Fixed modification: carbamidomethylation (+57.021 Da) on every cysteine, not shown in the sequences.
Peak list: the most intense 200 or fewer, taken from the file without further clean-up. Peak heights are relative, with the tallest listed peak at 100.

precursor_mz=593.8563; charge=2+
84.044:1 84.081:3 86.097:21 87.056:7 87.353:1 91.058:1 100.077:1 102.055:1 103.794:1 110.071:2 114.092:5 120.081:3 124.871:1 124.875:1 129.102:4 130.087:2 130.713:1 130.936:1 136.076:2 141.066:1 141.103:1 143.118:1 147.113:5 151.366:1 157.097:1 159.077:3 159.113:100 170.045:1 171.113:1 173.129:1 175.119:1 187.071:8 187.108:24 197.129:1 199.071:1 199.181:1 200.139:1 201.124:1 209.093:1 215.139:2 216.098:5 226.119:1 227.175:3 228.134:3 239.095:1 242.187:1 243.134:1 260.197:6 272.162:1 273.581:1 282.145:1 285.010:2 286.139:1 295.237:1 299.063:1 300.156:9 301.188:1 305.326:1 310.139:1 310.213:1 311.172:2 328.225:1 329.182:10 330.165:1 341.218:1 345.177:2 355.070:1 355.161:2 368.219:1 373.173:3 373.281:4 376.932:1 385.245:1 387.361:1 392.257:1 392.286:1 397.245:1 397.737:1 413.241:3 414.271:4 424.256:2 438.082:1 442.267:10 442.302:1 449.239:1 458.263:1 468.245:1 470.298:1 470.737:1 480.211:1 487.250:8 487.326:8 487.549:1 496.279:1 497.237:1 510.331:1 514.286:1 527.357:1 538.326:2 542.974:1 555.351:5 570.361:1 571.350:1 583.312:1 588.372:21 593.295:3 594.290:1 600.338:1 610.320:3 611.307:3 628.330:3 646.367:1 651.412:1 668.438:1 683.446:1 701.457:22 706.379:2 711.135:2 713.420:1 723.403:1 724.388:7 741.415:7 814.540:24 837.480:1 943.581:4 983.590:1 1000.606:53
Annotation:
  84.044 immonium E-H2O
  84.081 immonium K-NH3
  86.097 immonium L/I
  87.056 immonium N
  102.055 immonium E
  129.102 y1-H2O
  130.087 y1-NH3
  147.113 y1
  157.097 VG internal
  159.077 GE-CO internal
  159.113 a2
  187.071 GE internal
  187.108 b2
  197.129 LT-H2O internal
  199.181 LL-CO internal
  200.139 NI-CO internal
  215.139 LT internal
  216.098 TN internal
  226.119 b3-H2O
  227.175 LL internal
  228.134 NI internal
  242.187 y2-H2O
  243.134 EL internal
  260.197 y2
  282.145 GEL-H2O internal
  286.139 VGE internal
  300.156 GEL internal
  310.213 LLT-H2O internal
  311.172 LTN-H2O internal
  328.225 LLT internal
  329.182 LTN internal
  341.218 NIL internal
  345.177 a4
  355.161 b4-H2O
  373.173 b4
  373.281 y3
  413.241 GELL internal
  442.267 LLTN internal
  468.245 b5-H2O
  470.298 y4-NH3
  487.326 y4
  570.361 y5-H2O
  571.350 y5-NH3
  588.372 y5
  683.446 y6-H2O
  701.457 y6
  814.540 y7
  943.581 y8
  1000.606 y9
Peptide: SVGELLTNILK
P(correct): 0.99
Theoretical neutral mass: 1185.6969 Da | Error: +1.0 ppm | Share of listed intensity explained: 79% | Cleavages seen: 9 of 10 | Measured neutral mass: 1185.698 Da

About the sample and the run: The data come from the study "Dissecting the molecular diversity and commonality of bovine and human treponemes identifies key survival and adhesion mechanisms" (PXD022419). Sample details: organism: Treponema phagedenis; material: cell pellet. The proteins underwent trypsin digestion. Spectrometer: Q Exactive.